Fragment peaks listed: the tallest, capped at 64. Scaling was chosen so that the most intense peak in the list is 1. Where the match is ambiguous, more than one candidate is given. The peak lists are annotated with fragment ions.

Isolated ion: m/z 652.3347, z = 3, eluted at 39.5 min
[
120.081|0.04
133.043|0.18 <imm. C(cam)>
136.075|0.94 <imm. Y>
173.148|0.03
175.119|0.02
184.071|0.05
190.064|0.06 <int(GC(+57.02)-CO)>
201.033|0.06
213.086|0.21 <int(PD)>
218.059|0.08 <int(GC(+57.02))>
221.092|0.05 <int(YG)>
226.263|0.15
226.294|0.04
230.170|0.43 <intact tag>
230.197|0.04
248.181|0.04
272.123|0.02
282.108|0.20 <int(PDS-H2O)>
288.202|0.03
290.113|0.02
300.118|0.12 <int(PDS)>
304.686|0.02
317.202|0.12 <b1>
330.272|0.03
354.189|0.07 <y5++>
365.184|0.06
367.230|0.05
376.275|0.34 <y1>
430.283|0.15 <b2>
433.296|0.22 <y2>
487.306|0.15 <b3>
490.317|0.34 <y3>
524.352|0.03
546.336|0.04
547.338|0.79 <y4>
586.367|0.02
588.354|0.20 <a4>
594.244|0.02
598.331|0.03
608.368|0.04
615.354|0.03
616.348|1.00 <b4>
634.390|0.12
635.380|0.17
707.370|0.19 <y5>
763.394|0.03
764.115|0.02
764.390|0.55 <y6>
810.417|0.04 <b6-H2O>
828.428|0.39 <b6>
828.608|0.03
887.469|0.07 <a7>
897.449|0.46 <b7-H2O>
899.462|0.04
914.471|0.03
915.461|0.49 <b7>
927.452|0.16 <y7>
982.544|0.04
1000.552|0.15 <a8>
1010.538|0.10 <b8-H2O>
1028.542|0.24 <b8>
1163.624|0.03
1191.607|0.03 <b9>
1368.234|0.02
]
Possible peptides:
1) (+229.16)-SIGEPDSLYGC(+57.02)GGGK(+229.16) (almost certain)
Modified residues: a TMT 6/10/11-plex tag on the N-terminus, carbamidomethylation on C11 and a TMT 6/10/11-plex tag on K15 | Theoretical neutral mass: 1953.9872 Da | Share of listed intensity explained: 85% | Cleavages seen: 13 of 14 | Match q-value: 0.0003

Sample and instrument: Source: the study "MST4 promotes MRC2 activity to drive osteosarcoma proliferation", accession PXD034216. Taxon: Homo sapiens. Recorded for this sample: strain: SaOS-2; material: osteosarcoma cells; tmt mix: MST4 overexpression and empty vector control, three replicates each. Enzyme: trypsin. Measured on Orbitrap Fusion (HCD).